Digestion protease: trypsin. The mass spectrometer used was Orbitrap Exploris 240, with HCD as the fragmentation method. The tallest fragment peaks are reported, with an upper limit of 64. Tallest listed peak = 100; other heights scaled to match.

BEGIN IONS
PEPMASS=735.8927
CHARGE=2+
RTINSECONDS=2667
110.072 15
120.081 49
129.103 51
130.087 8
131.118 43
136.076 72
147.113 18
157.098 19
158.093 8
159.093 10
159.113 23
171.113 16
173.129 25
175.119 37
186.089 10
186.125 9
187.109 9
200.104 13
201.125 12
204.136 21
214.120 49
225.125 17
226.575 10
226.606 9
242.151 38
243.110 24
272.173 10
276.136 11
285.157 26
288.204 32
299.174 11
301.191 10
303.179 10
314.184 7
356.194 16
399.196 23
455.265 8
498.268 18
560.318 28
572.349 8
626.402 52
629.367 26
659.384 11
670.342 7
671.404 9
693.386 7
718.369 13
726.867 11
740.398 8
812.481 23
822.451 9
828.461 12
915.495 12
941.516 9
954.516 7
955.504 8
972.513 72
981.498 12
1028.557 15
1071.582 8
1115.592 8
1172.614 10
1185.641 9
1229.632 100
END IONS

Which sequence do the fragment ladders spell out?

The precursor m/z of 735.8927 at charge 2+ translates to a neutral mass of 1469.771 Da.

In the y series, reading runs from the C-terminus and begins at water plus a proton (19.018):
y1 175.119: +156.101 = R
y2 303.179: +128.060 = Q
y ion 626.402: +323.223 = a gap of unknown composition
y ion 812.481: +186.079 = W
y ion 941.516: +129.035 = E
y ion 1028.557: +87.041 = S
y ion 1115.592: +87.035 = S
y ion 1172.614: +57.022 = G
y ion 1229.632: +57.018 = G
Step from the final y ion to the whole peptide (MH+): 241.15 = a gap (could be L/I + Q, in either order)

The b ions, taken from the N-terminus, build up from a proton (1.007):
b2 242.151: +241.144 = a gap (could be L/I + Q, in either order)
b3 299.174: +57.023 = G
b4 356.194: +57.020 = G

Together the steps give <gap 241.144>GGSSEW<gap 323.223>QR, with each open stretch written as its mass.

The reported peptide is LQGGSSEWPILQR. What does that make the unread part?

241.144: LQ, 241.143 by calculation
323.223: PIL, 323.221 by calculation
The whole peptide comes to 1469.763 Da, against 1469.771 measured.

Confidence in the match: 99%
Marked peaks: {"175.119": "y1", "303.179": "y2", "626.402": "y5", "812.481": "y6", "941.516": "y7", "1028.557": "y8", "1115.592": "y9", "1172.614": "y10", "1229.632": "y11", "242.151": "b2", "299.174": "b3", "356.194": "b4", "158.093": "y1-NH3", "670.342": "y12-H2O++", "225.125": "b2-NH3", "243.110": "int. QGG", "159.093": "imm. W"}